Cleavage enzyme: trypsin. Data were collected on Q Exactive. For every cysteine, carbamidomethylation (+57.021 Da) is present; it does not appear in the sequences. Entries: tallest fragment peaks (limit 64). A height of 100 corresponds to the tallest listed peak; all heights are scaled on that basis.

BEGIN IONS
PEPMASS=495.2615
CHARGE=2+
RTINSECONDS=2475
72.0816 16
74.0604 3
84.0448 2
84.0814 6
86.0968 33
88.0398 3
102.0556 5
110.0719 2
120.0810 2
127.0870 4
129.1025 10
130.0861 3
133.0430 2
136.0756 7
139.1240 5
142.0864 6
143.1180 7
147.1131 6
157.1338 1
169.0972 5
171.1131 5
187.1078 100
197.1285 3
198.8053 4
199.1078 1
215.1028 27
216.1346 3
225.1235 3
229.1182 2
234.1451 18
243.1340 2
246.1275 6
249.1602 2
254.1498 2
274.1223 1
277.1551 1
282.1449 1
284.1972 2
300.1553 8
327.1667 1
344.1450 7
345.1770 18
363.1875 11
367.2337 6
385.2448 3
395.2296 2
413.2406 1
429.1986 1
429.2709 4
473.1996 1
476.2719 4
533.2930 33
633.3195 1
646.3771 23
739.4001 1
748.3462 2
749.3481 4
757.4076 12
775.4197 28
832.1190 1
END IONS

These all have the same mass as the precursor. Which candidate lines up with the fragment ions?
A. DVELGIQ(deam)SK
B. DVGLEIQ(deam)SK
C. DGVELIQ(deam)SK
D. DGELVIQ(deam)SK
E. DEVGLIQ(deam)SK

A, DVELGIQ(deam)SK.

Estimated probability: 99%
Peak identities: a(2) at 187.1078; immonium L/I at 86.0968; y(5) at 533.2930; y(7) at 775.4197; b(2) at 215.1028; y(6) at 646.3771; y(3)-H2O at 345.1770; y(2) at 234.1451; immonium V at 72.0816; y(7)-H2O at 757.4076; y(3) at 363.1875; y(1)-H2O at 129.1025; internal ELG at 300.1553; b(3) at 344.1450; internal LG-CO at 143.1180; immonium K-NH3 at 84.0814; y(1) at 147.1131; immonium E at 102.0556; internal LG at 171.1131; y(4) at 476.2719; internal EL-H2O at 225.1235; y(1)-NH3 at 130.0861; a(1) at 88.0398; y(2)-H2O at 216.1346; internal EL at 243.1340; internal LGI at 284.1972; internal VE at 229.1182; immonium E-H2O at 84.0448; internal ELG-H2O at 282.1449; internal ELGI at 413.2406